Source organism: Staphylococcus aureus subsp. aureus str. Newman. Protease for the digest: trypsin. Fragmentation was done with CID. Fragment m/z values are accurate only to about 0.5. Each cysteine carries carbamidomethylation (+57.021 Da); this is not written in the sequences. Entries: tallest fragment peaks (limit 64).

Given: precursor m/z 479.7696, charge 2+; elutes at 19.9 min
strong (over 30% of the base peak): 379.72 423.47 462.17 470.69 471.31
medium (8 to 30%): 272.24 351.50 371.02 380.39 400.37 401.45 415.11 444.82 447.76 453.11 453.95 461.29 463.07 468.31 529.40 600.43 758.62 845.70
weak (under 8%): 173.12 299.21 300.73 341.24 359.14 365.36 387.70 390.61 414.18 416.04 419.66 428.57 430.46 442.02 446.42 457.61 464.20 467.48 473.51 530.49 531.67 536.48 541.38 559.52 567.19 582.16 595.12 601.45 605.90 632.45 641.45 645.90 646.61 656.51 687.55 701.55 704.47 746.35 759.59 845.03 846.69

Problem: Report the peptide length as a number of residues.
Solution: 9 residues in total.

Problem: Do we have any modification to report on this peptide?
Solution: No, nothing to report.

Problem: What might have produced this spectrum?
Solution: LSGTAEKPR
Certainty: 0.99
Close rivals: none found

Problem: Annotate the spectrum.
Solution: a2 (173.12), y2 (272.24), y5++ (300.73), b4-H2O (341.24), y6++ (351.50), y7-H2O++ (371.02), y7++ (379.72), y3 (400.37), y3 iso1 (401.45), y8++ (423.47), parent-H2O++ (470.69), y4 (529.40), y4 iso1 (530.49), b6-H2O (541.38), y5 (600.43), y5 iso1 (601.45), b7 (687.55), y6 (701.55), y7 (758.62), y7 iso1 (759.59), y8 (845.70), y8 iso1 (846.69)

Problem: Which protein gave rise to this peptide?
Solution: Large ribosomal subunit protein uL18 (rplR, A6QJ76), residues 22 to 30.